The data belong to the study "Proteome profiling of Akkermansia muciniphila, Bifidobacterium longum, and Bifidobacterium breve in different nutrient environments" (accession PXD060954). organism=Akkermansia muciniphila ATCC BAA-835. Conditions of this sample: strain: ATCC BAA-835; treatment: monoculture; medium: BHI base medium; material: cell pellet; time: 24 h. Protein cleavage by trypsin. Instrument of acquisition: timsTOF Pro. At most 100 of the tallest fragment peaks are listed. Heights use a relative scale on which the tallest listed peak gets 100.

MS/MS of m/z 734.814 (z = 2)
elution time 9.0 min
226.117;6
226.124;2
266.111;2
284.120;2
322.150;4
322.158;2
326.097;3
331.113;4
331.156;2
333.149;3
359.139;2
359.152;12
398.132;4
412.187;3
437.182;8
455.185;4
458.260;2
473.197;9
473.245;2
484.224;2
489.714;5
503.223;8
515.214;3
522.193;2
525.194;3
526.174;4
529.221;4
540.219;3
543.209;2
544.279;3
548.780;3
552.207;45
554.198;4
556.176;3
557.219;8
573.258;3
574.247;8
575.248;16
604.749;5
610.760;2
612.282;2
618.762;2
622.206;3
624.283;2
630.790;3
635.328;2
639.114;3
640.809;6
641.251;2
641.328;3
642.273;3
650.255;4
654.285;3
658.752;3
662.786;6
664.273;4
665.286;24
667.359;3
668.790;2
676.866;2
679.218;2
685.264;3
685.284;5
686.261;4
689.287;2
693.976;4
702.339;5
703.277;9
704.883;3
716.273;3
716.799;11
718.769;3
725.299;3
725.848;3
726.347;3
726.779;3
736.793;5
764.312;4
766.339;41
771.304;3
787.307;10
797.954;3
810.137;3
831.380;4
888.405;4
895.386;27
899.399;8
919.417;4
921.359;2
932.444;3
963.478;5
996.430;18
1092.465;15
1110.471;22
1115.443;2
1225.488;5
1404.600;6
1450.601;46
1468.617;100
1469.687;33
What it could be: {"GSVDNTETIDDM[Oxidation]R": "almost certain"}
Formula: C56H93N17O27S; Matched intensity: 57%; Bonds covered: 10 of 12; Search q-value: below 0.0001; Protein match: Elongation factor 4 (lepA, B2UQX7); Observed mass: 1467.613 Da
Peak assignments:
- precursor, 1468.617
- y4, 552.207
- y6, 766.339
- y7, 895.386
- y5, 665.286
- y9, 1110.471
- y8, 996.430
- y9-H2O, 1092.465
- b4, 359.152
- b8-NH3, 787.307
- b5, 473.197
- b7, 703.277
- b9-H2O, 899.399
- b6, 574.247
- b6-NH3, 557.219
- y3, 437.182
- y11++, 662.786
- b3-H2O, 226.117
- y10, 1225.488
- b7-H2O, 685.284
- y6-CH4SO, 702.339
- y8-H2O++, 489.714
- y10-NH3++, 604.749
- b7-NH3, 686.261
- y7-CH4SO, 831.380
- b5-H2O, 455.185
- y11-NH3++, 654.285
- y11-CH4SO++, 630.790
- y2, 322.158